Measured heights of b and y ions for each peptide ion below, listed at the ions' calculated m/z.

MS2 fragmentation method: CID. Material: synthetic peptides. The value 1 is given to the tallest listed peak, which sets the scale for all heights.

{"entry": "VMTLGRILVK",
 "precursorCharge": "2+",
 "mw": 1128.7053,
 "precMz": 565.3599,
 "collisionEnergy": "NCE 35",
 "masses": [231.116,246.181,329.689,332.164,343.240,359.265,386.231,399.782,442.773,445.248,450.305,472.349,492.307,502.269,515.826,628.450,658.370,685.472,771.455,798.556,884.539,899.604,983.607,1030.644],
 "heights": [0.170,0.203,0.012,0.166,0.009,0.068,0.030,0.098,0.070,0.024,0.797,0.066,0.025,0.009,0.591,0.043,0.108,0.614,0.228,0.332,0.754,1.000,0.992,0.066],
 "annotation": ["b_2","y_2","b_6²⁺","b_3","y_6²⁺","y_3","b_7²⁺","y_7²⁺","b_8²⁺","b_4","y_8²⁺","y_4","b_9²⁺","b_5","y_9²⁺","y_5","b_6","y_6","b_7","y_7","b_8","y_8","b_9","y_9"]}

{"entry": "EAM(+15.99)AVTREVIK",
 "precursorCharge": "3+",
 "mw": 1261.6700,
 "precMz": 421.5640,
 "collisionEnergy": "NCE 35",
 "masses": [130.602,147.113,180.136,201.087,244.658,260.197,322.708,348.122,359.265,373.232,388.192,419.159,422.766,452.713,458.285,488.308,502.247,518.228,531.802,558.790,567.321,619.276,644.409,745.457,775.377,915.562,1003.488],
 "heights": [0.009,0.014,0.001,0.004,0.003,0.019,0.063,0.003,0.016,1.000,0.015,0.001,0.100,0.002,0.727,0.031,0.017,0.007,0.167,0.004,0.010,0.001,0.002,0.004,0.001,0.001,0.001],
 "annotation": ["y_2²⁺","y_1","y_3²⁺","b_2","y_4²⁺","y_2","y_5²⁺","b_3","y_3","y_6²⁺","b_7²⁺","b_4","y_7²⁺","b_8²⁺","y_8²⁺","y_4","b_9²⁺","b_5","y_9²⁺","b_10²⁺","y_10²⁺","b_6","y_5","y_6","b_7","y_8","b_9"]}

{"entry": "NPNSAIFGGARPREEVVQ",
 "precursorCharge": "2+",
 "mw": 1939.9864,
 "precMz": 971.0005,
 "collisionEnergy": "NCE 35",
 "masses": [326.146,345.213,413.178,474.256,484.215,542.299,543.278,570.810,591.804,597.299,599.320,603.298,669.855,672.855,729.397,734.376,744.367,759.400,764.915,798.898,801.389,808.431,848.432,856.452,858.410,865.453,897.966,913.979,929.448,1012.553,1083.591,1085.549,1140.612,1182.601,1197.633,1338.703,1344.702,1457.786,1467.745,1528.823,1596.788,1615.855,1695.856,1729.898,1794.925],
 "heights": [0.015,0.005,0.010,0.005,0.041,0.012,0.007,0.011,0.008,0.057,0.019,0.017,0.083,0.034,0.048,0.207,0.046,0.028,0.092,0.793,0.044,0.191,0.526,1.000,0.058,0.514,0.833,0.272,0.092,0.019,0.024,0.323,0.046,0.024,0.079,0.017,0.055,0.029,0.017,0.009,0.002,0.019,0.018,0.002,0.009],
 "annotation": ["b_3","y_3","b_4","y_4","b_5","y_9²⁺","b_11²⁺","y_10²⁺","b_12²⁺","b_6","y_11²⁺","y_5","b_13²⁺","y_12²⁺","y_13²⁺","b_14²⁺","b_7","y_6","y_14²⁺","b_15²⁺","b_8","y_15²⁺","b_16²⁺","y_7","b_9","y_16²⁺","b_17²⁺","y_17²⁺","b_10","y_8","y_9","b_11","y_10","b_12","y_11","b_13","y_12","y_13","b_14","y_14","b_15","y_15","b_16","y_16","b_17"]}

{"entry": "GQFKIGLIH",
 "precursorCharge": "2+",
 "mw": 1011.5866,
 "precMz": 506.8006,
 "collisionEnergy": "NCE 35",
 "masses": [156.077,186.087,220.137,231.129,269.161,276.679,287.671,316.182,333.156,340.726,372.724,382.245,414.261,429.266,439.266,461.251,478.290,552.350,574.335,631.356,680.445,744.440,827.514,857.524,955.572],
 "heights": [0.489,0.220,0.001,0.029,0.185,0.201,0.004,0.030,0.178,0.030,0.006,0.062,0.501,0.008,0.510,0.088,0.031,0.671,0.274,0.066,0.452,0.245,0.700,1.000,0.001],
 "annotation": ["y_1","b_2","y_4²⁺","b_4²⁺","y_2","y_5²⁺","b_5²⁺","b_6²⁺","b_3","y_6²⁺","b_7²⁺","y_3","y_7²⁺","b_8²⁺","y_4","b_4","y_8²⁺","y_5","b_5","b_6","y_6","b_7","y_7","b_8","y_8"]}

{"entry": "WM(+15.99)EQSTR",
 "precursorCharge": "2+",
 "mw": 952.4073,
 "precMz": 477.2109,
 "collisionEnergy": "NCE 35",
 "masses": [175.119,246.132,276.167,310.654,334.122,363.199,384.171,463.165,491.257,591.223,620.300,678.255,767.335,779.303],
 "heights": [0.111,0.014,0.087,0.006,0.243,0.169,0.018,0.075,0.177,0.035,1.000,0.037,0.100,0.011],
 "annotation": ["y_1","y_4²⁺","y_2","y_5²⁺","b_2","y_3","y_6²⁺","b_3","y_4","b_4","y_5","b_5","y_6","b_6"]}

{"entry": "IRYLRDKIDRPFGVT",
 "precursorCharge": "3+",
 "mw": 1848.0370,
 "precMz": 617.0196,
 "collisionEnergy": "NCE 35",
 "masses": [217.132,219.134,270.192,273.674,276.155,338.692,351.724,396.206,409.238,423.224,433.256,473.285,516.795,520.277,546.340,574.309,587.341,652.359,665.391,676.378,702.441,787.452,790.433,791.405,815.962,817.468,865.497,868.484,904.489,945.563,1032.584,1147.611,1173.674],
 "heights": [0.035,0.010,0.050,0.006,0.004,0.002,0.139,0.002,1.000,0.003,0.038,0.145,0.088,0.086,0.074,0.091,0.526,0.017,0.039,0.368,0.005,0.024,0.375,0.150,0.026,0.055,0.047,0.031,0.132,0.008,0.344,0.038,0.009],
 "annotation": ["b_3²⁺","y_2","b_2","b_4²⁺","y_3","y_6²⁺","b_5²⁺","y_7²⁺","b_6²⁺","y_4","b_3","b_7²⁺","y_9²⁺","y_5","b_4","y_10²⁺","b_9²⁺","y_11²⁺","b_10²⁺","y_6","b_5","b_12²⁺","y_13²⁺","y_7","b_13²⁺","b_6","b_14²⁺","y_14²⁺","y_8","b_7","y_9","y_10","b_9"]}

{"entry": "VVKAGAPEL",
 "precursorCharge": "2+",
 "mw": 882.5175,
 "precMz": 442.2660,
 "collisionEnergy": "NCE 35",
 "masses": [132.102,199.144,228.152,261.145,312.197,327.239,343.198,358.197,376.719,392.732,398.276,429.234,455.298,486.256,526.335,557.293,623.388,685.388,752.430,784.456],
 "heights": [0.030,0.291,0.007,0.011,0.018,0.036,0.001,0.360,0.312,0.018,0.029,0.059,0.053,0.017,0.346,0.114,0.025,1.000,0.201,0.043],
 "annotation": ["y_1","b_2","b_5²⁺","y_2","b_7²⁺","b_3","y_7²⁺","y_3","b_8²⁺","y_8²⁺","b_4","y_4","b_5","y_5","b_6","y_6","b_7","y_7","b_8","y_8"]}